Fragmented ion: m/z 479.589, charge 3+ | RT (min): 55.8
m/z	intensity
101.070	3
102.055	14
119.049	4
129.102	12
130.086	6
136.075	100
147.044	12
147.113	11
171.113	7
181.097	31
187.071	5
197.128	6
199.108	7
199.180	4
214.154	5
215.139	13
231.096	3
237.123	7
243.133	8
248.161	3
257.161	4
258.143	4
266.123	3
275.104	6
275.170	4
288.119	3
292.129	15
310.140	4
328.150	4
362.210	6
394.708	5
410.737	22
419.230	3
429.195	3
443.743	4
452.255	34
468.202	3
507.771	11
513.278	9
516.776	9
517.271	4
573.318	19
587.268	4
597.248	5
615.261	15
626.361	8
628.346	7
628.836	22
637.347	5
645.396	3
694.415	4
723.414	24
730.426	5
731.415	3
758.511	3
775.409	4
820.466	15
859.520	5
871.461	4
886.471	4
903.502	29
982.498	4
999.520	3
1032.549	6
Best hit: YQIEPFRVEQK (confidence 0.99)
Chemical formula: C66H101N17O19; Monoisotopic mass: 1435.7460 Da; Explained intensity: 59%; From protein: DNA-directed RNA polymerase subunit alpha (rpoA, A0A412Y7E1); Protein positions: 182-192; Taxon: Bacteroides intestinalis; Residues whose order the peaks leave open: P5-V8
Peak identities:
- 136.08: imm(Y)
- 452.26: y(7)++
- 903.50: y(7)+
- 628.84: y(10)-NH3++
- 573.32: y(9)++
- 292.13: b(2)+
- 102.06: imm(E)
- 215.14: internal IE-CO
- 129.10: y(1)-H2O+
- 147.11: y(1)+
- 507.77: y(8)-H2O++
- 516.78: y(8)++
- 513.28: internal RVEQ
- 243.13: internal IE
- 628.35: y(10)-H2O++
- 130.09: y(1)-NH3+
- 275.10: b(2)-NH3+
- 1032.55: y(8)+
- 637.35: y(10)++
- 258.14: y(2)-NH3+
- 886.47: y(7)-NH3+
- 275.17: y(2)+
- 443.74: y(7)-NH3++
- 517.27: b(8)++
- 257.16: y(2)-H2O+
- 101.07: imm(Q)

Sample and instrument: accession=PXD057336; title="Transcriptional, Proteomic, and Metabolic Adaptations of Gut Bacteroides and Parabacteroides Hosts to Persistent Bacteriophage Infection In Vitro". Peptides were generated by digestion with trypsin. Precursors were fragmented using HCD; instrument: Orbitrap Exploris 480.